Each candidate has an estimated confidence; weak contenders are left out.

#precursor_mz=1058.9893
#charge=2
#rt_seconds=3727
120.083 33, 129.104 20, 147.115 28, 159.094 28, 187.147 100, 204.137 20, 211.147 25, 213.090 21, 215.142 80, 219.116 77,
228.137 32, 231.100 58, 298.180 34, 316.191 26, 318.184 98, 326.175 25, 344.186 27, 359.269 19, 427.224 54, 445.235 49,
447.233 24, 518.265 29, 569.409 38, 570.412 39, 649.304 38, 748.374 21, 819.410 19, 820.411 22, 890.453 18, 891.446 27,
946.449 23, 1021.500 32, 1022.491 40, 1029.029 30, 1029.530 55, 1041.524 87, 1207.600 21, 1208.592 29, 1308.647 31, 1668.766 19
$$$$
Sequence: FAVMGSGMQ(deam)SVMAAVMAENGK [85%]
PTMs: deamidation on Q9
Calculated mass: 2115.9461 Da
Intensity explained: 33%
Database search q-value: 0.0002
Measured neutral mass: 2115.964 Da
Fragment ions:
318.18 b3
219.12 b2
649.30 y6
120.08 imm(F)
1021.50 y10
518.27 y5
147.12 y1
447.23 y4
748.37 y7
1207.60 y12
204.14 y2
129.10 y1-H2O
819.41 y8
1668.77 y17
890.45 y9

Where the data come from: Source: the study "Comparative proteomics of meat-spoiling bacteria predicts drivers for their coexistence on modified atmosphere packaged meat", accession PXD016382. Experimental condition: material: bacterial cells; medium: meat simulation medium; time: exponential growth phase. Cleavage enzyme: trypsin. MS instrument: Q Exactive HF-X | fragmentation: HCD.